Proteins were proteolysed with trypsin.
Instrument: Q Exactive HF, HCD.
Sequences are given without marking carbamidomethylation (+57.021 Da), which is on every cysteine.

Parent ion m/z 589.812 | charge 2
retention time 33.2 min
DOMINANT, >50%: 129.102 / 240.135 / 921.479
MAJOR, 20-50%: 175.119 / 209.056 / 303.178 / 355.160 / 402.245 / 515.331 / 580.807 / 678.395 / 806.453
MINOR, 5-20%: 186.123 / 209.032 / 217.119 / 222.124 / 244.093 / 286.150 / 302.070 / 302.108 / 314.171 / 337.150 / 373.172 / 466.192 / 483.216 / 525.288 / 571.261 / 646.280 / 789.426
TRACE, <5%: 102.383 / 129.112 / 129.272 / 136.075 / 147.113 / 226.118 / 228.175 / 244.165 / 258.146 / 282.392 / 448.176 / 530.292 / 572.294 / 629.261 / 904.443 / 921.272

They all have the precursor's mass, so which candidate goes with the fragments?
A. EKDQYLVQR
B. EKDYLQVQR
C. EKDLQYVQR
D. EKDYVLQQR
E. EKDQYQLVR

A; EKDQYLVQR.

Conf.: 0.99
Fragment annotation: 129.112 imm(R), 136.075 imm(Y), 175.119 y1, 240.135 b2-H2O, 244.093 internal DQ, 258.146 b2, 286.150 y2-NH3, 303.178 y2, 355.160 b3-H2O, 373.172 b3, 402.245 y3, 483.216 b4-H2O, 515.331 y4, 525.288 y8^2, 580.807 p-H2O^2, 646.280 b5-H2O, 678.395 y5, 789.426 y6-NH3, 806.453 y6, 921.479 y7